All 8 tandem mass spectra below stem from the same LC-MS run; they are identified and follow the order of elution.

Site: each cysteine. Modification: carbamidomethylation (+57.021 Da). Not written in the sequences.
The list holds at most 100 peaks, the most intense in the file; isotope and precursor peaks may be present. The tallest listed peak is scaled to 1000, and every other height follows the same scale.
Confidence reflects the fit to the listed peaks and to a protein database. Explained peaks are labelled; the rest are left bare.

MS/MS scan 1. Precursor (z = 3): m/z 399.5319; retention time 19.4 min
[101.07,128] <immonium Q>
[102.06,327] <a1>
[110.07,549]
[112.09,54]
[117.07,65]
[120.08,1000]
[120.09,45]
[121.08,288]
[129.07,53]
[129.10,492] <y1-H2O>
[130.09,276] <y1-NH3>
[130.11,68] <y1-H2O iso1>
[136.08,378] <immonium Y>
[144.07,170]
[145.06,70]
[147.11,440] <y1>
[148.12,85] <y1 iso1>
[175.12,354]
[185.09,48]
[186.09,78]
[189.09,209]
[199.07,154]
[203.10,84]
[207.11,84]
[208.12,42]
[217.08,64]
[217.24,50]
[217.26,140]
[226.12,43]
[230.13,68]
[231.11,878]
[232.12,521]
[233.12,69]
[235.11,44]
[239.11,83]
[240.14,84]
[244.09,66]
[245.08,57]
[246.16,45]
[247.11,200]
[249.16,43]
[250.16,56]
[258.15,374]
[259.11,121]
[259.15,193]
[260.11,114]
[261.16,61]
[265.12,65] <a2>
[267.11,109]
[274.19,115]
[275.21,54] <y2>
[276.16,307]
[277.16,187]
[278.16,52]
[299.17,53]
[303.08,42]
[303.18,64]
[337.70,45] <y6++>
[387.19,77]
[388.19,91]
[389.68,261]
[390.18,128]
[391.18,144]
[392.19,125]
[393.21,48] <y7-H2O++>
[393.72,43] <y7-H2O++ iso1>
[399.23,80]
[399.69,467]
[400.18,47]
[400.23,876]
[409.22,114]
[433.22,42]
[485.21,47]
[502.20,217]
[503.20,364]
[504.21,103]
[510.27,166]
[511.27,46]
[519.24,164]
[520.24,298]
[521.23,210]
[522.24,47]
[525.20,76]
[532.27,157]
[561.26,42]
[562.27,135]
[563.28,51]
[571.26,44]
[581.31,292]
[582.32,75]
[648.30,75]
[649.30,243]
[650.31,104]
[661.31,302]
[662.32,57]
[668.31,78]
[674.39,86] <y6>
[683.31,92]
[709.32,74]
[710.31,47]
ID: EYTEDGQVKK
Confidence: probable
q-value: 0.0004; Protein: Transmembrane protein 43 (TMEM43, Q9BTV4); Taxon: Homo sapiens

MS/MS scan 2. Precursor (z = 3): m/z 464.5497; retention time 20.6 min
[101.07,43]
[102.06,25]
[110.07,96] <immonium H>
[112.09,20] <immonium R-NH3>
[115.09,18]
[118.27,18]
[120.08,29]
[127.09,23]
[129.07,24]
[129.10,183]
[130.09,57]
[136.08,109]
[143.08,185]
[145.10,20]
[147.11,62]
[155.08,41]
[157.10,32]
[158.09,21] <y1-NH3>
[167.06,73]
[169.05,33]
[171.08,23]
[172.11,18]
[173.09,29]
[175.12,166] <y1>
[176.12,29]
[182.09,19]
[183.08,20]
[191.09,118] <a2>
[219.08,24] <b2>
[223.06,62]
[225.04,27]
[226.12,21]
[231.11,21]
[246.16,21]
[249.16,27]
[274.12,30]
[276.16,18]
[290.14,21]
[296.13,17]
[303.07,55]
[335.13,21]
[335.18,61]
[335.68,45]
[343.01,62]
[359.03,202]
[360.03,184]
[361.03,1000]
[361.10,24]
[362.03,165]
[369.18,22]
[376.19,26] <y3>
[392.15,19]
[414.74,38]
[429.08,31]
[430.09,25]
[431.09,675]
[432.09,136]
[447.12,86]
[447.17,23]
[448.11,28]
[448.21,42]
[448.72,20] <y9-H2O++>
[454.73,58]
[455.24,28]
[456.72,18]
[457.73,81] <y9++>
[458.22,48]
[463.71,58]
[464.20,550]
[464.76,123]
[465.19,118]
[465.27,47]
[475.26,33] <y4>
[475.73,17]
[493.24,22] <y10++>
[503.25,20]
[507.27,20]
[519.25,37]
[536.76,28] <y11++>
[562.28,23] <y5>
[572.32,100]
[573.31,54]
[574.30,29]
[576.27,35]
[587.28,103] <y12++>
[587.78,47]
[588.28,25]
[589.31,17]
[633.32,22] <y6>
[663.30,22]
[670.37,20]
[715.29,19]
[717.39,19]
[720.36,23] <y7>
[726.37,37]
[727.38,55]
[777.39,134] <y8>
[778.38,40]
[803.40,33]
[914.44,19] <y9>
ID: SMTSAHGSASVNSR
Confidence: confident
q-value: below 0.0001; Protein: Centrosomal protein of 170 kDa (CEP170, Q5SW79); Taxon: Homo sapiens

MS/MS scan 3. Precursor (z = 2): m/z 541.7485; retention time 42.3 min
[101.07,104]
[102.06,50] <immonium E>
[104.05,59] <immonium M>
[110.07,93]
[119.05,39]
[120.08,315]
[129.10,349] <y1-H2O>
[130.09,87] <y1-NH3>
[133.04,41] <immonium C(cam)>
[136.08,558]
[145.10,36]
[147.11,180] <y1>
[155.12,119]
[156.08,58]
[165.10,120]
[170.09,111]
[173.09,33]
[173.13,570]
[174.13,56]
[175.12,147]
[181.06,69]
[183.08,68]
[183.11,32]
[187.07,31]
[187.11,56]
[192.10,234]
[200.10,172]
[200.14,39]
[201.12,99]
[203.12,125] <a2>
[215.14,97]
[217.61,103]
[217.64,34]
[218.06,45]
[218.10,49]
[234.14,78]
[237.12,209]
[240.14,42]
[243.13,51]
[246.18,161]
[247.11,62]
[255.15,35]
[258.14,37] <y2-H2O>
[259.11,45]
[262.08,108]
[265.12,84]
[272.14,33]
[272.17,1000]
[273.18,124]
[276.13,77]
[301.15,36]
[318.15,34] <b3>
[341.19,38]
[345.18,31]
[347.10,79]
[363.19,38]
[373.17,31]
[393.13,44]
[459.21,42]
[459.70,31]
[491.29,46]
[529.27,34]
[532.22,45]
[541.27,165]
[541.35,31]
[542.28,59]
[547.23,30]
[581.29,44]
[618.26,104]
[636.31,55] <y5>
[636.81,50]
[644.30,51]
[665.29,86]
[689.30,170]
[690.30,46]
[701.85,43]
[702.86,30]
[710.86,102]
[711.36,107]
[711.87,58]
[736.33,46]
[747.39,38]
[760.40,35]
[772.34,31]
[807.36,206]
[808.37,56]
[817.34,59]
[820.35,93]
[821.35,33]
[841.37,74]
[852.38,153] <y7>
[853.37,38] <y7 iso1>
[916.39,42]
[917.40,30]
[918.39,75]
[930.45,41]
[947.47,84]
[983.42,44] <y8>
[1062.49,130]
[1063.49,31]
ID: VMSECSLEK
Confidence: probable
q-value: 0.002; Protein: Voltage-dependent N-type calcium channel subunit alpha-1B (CACNA1B, Q00975); Taxon: Homo sapiens
Apparently also in the isolation window: NM(+15.99)MAACDPR [z=2] - 175.12 is y1; 262.08 is b2; 272.17 is y2; 393.13 is b3; 547.23 is y4; 689.30 is y6; 820.35 is y7

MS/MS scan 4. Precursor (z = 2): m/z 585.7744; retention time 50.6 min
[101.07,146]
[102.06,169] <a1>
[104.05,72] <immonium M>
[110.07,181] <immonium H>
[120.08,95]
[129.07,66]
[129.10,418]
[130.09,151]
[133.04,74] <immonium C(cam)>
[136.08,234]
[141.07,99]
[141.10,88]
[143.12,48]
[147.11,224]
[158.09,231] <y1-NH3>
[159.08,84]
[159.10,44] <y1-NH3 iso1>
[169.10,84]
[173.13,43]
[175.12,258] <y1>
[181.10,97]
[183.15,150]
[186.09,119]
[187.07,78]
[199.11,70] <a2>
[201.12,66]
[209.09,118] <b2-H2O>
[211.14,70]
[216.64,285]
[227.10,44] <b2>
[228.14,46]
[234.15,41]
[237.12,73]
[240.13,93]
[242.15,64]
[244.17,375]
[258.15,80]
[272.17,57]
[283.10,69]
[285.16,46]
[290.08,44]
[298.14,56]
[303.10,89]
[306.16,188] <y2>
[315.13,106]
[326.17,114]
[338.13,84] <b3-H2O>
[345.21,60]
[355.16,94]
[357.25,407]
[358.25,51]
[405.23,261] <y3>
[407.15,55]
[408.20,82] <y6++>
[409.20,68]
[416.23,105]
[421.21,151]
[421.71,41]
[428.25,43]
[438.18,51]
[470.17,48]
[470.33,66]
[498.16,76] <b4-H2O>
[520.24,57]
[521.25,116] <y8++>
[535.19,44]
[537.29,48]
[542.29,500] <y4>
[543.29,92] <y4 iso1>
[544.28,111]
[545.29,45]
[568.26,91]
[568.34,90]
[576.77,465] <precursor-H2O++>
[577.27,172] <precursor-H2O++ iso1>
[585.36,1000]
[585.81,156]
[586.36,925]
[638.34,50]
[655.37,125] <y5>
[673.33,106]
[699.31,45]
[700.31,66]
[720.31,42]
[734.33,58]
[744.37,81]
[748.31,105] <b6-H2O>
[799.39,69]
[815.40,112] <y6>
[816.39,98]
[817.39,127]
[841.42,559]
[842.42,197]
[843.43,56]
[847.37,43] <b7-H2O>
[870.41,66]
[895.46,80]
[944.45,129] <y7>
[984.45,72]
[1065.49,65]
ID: EPECIHVMR
Confidence: confident
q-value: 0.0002; Protein: Heat shock 70 kDa protein 12A (HSPA12A, O43301); Taxon: Homo sapiens
Apparently also in the isolation window: GEQVSQNGLPAEQGSPR [z=3] - 187.07 is b2; 272.17 is y2; 315.13 is b3; 416.23 is y4; 544.28 is y5; 673.33 is y6; 744.37 is y7; 841.42 is y8

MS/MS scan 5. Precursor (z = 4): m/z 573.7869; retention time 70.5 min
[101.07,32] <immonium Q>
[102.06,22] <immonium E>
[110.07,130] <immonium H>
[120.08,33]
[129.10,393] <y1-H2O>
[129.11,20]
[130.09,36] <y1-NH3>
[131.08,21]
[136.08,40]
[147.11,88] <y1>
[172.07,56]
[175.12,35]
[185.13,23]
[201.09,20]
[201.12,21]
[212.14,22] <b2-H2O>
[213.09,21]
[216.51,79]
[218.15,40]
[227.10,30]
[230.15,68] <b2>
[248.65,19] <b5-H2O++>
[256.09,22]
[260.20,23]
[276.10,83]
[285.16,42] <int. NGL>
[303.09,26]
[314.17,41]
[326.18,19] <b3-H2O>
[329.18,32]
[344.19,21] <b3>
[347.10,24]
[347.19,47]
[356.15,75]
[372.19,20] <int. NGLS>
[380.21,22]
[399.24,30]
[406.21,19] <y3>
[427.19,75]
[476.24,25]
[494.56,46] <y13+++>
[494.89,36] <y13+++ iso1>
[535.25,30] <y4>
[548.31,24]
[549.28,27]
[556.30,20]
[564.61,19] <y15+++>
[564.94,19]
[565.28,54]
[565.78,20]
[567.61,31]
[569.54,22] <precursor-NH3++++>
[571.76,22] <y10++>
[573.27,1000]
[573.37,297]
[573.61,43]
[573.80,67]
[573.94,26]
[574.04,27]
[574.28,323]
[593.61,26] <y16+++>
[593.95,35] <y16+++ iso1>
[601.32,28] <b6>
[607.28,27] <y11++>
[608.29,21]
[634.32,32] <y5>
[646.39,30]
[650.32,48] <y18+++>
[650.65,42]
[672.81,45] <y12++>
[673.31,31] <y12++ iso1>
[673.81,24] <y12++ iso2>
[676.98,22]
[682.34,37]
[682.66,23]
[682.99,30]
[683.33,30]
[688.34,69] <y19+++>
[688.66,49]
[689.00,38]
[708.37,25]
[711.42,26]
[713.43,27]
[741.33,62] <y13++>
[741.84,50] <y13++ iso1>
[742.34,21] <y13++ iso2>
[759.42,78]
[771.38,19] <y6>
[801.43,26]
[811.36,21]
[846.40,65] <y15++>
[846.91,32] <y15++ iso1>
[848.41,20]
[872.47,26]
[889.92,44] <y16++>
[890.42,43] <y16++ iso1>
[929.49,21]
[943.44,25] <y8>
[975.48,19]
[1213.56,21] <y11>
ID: TKNGLSPLHMAAQGDHVECVK
Confidence: confident
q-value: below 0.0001; Protein: Ankyrin-2 (ANK2, Q01484); Taxon: Homo sapiens

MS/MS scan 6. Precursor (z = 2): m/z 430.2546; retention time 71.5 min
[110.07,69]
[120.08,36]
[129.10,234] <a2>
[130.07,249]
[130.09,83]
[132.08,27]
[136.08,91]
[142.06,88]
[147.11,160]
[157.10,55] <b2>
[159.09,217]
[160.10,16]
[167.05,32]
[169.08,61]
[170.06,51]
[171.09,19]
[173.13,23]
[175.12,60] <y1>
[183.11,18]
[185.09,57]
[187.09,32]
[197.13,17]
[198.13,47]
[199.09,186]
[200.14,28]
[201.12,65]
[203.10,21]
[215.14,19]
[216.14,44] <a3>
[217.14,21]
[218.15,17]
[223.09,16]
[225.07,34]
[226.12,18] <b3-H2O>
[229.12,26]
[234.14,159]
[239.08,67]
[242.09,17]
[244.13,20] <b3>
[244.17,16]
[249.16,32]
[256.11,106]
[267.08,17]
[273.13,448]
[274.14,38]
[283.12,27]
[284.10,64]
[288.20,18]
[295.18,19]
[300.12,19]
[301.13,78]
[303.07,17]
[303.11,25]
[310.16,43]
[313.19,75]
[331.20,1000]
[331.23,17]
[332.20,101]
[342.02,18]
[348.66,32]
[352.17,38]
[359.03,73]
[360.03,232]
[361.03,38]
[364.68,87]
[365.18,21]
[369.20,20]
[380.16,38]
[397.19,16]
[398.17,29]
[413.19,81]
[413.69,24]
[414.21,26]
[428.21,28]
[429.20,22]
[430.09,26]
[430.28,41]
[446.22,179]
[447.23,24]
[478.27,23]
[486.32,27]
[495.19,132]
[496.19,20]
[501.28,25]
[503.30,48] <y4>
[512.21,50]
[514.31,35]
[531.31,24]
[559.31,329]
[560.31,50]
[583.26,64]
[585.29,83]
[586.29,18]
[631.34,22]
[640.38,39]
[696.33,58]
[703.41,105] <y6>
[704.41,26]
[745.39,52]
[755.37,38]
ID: GVSLNLTR
Confidence: probable
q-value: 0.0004
Apparently also in the isolation window: NWLDPSK [z=2] - 147.11 is y1; 234.14 is y2; 301.13 is b2; 331.20 is y3; 414.21 is b3; 446.22 is y4; 559.31 is y5; 745.39 is y6

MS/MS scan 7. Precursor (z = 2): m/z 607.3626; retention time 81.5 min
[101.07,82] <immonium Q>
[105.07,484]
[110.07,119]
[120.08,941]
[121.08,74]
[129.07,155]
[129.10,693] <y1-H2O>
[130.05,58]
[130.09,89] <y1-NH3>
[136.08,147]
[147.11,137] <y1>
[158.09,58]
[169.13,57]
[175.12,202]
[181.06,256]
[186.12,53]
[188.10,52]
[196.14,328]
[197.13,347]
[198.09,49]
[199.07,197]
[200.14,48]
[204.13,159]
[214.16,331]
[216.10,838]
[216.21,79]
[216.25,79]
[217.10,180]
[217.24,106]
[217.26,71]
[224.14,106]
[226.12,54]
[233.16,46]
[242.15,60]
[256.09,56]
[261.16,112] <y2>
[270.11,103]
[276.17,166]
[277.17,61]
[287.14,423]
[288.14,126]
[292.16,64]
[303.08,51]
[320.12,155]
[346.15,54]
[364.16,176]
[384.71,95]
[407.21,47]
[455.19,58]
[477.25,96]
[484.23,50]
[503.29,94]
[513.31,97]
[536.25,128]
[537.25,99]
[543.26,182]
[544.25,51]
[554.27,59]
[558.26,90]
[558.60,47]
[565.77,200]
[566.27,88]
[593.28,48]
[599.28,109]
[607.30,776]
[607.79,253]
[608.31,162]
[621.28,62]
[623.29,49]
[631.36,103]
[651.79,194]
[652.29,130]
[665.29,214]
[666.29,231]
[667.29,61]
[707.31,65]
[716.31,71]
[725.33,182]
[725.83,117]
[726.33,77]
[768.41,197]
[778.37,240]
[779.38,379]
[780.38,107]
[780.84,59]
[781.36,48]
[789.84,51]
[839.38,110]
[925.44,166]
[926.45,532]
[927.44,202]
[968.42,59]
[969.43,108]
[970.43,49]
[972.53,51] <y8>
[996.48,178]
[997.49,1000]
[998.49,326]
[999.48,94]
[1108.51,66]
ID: KLQDELLLNK
Confidence: probable
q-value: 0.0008; Protein: Liprin-alpha-3 (PPFIA3, O75145); Taxon: Homo sapiens

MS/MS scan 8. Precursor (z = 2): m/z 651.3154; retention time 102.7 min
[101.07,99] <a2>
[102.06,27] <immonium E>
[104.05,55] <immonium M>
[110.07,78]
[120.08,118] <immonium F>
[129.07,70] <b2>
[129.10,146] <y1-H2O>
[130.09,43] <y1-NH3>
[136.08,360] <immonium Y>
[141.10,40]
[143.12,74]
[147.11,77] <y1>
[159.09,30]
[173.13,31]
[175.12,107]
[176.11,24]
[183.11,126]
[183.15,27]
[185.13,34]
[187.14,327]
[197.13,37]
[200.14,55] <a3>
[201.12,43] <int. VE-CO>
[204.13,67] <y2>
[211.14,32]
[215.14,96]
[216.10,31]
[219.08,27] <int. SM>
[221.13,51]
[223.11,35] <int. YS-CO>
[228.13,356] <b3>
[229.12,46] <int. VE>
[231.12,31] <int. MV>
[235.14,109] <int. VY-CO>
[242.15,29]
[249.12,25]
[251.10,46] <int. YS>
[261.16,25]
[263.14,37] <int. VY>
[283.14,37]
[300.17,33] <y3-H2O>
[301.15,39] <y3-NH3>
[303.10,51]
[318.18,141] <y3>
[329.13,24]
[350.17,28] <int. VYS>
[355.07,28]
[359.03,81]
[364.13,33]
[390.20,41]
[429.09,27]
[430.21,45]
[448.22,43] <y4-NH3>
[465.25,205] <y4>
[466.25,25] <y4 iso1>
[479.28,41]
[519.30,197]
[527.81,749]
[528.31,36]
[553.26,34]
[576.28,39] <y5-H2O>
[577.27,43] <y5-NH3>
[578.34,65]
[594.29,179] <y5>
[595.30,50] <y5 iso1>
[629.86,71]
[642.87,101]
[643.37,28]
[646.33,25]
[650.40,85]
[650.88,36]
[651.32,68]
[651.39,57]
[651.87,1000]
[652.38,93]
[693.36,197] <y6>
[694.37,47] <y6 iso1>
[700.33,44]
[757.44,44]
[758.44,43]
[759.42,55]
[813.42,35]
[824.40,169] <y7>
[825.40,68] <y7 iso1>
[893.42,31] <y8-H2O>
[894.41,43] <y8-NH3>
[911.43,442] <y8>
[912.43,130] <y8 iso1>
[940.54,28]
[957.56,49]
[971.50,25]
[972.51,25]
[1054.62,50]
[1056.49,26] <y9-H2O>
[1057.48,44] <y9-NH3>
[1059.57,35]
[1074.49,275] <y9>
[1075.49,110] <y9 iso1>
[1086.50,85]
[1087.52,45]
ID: GAVYSMVEFNGK
Confidence: confident
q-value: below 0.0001; Protein: DNA damage-binding protein 1 (DDB1, Q16531); Taxon: Homo sapiens

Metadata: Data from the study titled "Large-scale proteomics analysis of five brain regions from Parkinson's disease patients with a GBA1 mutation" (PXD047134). Sampled organism(s): Homo sapiens. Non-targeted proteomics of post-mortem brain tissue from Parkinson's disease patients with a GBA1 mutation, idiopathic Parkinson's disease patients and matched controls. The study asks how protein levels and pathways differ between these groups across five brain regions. Experimental condition: material: brain tissue; clinical group: idiopathic Parkinson's disease. Proteins were subjected to digestion with trypsin. Spectra were recorded on Q Exactive HF using HCD fragmentation.